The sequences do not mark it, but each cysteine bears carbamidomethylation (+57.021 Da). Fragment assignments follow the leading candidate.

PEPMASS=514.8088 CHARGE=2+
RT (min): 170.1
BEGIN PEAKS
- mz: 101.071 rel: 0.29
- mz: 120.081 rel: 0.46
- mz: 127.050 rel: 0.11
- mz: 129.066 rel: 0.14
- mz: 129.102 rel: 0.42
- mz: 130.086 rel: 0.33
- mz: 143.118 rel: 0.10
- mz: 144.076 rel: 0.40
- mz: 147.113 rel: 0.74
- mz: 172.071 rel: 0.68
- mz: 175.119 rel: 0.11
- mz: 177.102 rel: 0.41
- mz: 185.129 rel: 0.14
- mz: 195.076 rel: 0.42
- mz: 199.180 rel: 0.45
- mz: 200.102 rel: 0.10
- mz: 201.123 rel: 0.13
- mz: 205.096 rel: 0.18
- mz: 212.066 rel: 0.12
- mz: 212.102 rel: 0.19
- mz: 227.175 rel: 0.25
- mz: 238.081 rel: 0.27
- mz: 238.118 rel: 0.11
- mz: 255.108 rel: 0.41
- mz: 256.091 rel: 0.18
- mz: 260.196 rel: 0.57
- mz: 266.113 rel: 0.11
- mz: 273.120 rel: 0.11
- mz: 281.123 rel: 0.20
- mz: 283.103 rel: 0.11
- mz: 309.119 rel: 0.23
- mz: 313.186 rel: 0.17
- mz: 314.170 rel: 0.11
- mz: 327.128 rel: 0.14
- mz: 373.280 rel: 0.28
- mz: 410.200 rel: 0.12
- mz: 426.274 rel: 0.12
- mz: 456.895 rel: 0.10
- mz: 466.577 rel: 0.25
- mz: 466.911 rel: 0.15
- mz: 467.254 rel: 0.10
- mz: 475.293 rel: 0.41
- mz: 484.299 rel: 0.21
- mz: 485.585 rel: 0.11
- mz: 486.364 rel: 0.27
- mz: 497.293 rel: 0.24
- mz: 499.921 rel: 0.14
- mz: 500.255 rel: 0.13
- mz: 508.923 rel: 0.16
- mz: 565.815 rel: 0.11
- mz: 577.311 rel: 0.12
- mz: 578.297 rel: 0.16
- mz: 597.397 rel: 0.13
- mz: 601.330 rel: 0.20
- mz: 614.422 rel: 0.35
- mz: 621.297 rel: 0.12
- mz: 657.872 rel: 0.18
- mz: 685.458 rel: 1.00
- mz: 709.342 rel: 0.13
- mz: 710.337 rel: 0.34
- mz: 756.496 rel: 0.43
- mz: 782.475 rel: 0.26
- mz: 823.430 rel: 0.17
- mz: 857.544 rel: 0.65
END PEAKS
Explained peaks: {"685.458": "y6", "147.113": "y1", "172.071": "b1", "857.544": "y8", "260.196": "y2", "199.180": "internal LI-CO", "756.496": "y7", "129.102": "y1-H2O", "255.108": "b2-H2O", "144.076": "a1", "614.422": "y5", "130.086": "y1-NH3", "101.071": "Q immonium", "373.280": "y3", "486.364": "y4", "227.175": "internal LI", "256.091": "b2-NH3", "313.186": "internal AQL", "327.128": "b3-NH3", "597.397": "y5-NH3", "273.120": "b2", "200.102": "internal AQ"}
Best match: [+43.0058]-QTAAQLILK (prob. 99%)
Modifications: carbamylation on the N-terminus
Formula: C45H81N13O14
Monoisotopic mass: 1027.6026 Da
Precursor error: +0.4 ppm
Matched intensity: 52%
Bonds covered: 8 of 8
From protein: Core histone macro-H2A.1 (MACROH2A1, O75367)
Position in protein: 321-329
Organism: Homo sapiens
Precursor neutral mass: 1027.603 Da
Residues whose order the peaks leave open: none

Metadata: The material is from Homo sapiens. Sample conditions: material: cell line; strain: 59M. Enzyme: trypsin. How were the ions fragmented? By HCD.